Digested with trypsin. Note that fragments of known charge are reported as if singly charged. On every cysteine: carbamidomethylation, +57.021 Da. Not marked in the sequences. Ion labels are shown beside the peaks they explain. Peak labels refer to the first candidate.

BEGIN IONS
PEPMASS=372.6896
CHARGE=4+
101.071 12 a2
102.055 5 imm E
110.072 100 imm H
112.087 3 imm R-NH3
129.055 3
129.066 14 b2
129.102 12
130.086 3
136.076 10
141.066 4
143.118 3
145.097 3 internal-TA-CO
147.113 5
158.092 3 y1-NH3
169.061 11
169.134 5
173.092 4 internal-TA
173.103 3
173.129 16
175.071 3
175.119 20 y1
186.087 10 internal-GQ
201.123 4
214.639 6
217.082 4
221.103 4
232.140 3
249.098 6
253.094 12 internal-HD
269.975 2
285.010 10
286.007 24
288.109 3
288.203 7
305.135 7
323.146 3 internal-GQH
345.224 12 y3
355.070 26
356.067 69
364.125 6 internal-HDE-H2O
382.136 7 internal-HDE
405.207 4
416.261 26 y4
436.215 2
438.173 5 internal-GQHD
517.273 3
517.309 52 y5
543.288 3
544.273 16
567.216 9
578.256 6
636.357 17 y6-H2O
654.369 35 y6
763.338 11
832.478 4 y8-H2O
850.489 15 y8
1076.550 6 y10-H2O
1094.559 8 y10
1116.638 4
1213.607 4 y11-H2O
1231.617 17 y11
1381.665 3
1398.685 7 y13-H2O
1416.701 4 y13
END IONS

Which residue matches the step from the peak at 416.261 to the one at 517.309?
The gap is 101.048, which matches threonine (T), residue mass 101.048.

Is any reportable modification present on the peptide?
The answer is no.

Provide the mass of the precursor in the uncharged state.
1486.729 Da, calculated as (m/z − 1.00728) × 4.

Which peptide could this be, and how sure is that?
AGQHDEPVHTAAVR
Estimated confidence: 99%
Could also be: none in contention

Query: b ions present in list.
b2.

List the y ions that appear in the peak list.
y1, y3, y4, y5, y6, y8, y10, y11 and y13.

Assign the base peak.
The peak at m/z 110.072 is assigned to imm H, which represents the immonium ion of histidine.

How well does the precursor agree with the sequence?
The calculated m/z equals 372.6892; accordingly, the error equals +1.1 ppm.